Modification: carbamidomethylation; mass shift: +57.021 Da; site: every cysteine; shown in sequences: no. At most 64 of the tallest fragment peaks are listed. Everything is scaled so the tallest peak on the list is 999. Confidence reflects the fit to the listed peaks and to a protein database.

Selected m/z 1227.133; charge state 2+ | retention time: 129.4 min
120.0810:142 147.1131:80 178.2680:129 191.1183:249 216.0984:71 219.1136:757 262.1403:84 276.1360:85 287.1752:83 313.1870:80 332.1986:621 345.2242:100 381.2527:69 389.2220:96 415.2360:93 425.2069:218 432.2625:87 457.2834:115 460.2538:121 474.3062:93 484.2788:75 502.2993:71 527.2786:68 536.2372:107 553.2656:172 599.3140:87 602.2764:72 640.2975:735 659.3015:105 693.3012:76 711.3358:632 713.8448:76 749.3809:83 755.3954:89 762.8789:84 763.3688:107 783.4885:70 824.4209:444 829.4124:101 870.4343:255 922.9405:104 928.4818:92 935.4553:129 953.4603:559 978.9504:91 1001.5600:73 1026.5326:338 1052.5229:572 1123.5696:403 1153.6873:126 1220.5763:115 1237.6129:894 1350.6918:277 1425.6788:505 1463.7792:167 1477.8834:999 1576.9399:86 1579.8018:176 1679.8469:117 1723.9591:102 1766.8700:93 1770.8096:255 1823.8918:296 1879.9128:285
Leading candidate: AFLLGAGGSTDLINAVELASQYDK (very strong)
Formula: C109H173N27O37
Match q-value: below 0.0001
Fragment matches: [(1237.6129, "y11"), (219.1136, "b2"), (640.2975, "y5"), (711.3358, "y6"), (332.1986, "b3"), (1052.5229, "y9"), (953.4603, "y8"), (824.4209, "y7"), (1123.5696, "y10"), (1823.8918, "y17"), (1350.6918, "y12"), (191.1183, "a2"), (425.2069, "y3"), (553.2656, "y4"), (1463.7792, "y13"), (120.0810, "F immonium"), (935.4553, "y8-H2O"), (1679.8469, "y15"), (1220.5763, "y11-NH3"), (536.2372, "y4-NH3"), (474.3062, "a5"), (1766.8700, "y16"), (262.1403, "y2"), (147.1131, "y1"), (502.2993, "b5"), (216.0984, "int. SQ")]

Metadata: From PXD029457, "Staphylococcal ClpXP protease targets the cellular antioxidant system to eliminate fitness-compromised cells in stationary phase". Sampled organism(s): Staphylococcus aureus. Protease: trypsin. Instrument | Orbitrap Fusion Lumos.